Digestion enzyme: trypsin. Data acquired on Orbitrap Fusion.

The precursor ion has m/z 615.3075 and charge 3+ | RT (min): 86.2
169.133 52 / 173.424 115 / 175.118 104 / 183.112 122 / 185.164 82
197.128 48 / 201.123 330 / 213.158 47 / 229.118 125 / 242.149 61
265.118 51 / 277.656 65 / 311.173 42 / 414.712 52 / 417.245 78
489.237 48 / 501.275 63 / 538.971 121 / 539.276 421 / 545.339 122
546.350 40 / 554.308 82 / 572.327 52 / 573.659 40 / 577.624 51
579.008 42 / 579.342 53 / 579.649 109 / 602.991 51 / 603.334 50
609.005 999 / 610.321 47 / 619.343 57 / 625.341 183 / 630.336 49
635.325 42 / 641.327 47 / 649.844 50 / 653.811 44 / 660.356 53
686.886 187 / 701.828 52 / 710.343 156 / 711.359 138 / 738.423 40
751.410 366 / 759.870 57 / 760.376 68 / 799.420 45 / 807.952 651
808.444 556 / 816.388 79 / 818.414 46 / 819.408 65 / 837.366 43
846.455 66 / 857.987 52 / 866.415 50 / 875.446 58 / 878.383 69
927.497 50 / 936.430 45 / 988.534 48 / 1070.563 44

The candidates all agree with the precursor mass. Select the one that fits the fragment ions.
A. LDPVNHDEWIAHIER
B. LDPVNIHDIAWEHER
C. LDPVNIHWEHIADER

Which one? A, LDPVNHDEWIAHIER. b and y ions with a match: 10 for A, 5 for B and 5 for C.

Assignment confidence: very high, 99%
Matched peaks: b5 = 539.276, a2 = 201.123, y5 = 625.341, y11^2 = 710.343, b2 = 229.118, y1 = 175.118, y4 = 554.308, y3 = 417.245, y12^2 M+1 = 760.376, y4^2 = 277.656, y12^2 = 759.870, y11-17^2 = 701.828, int(PVN) = 311.173, y6 = 738.423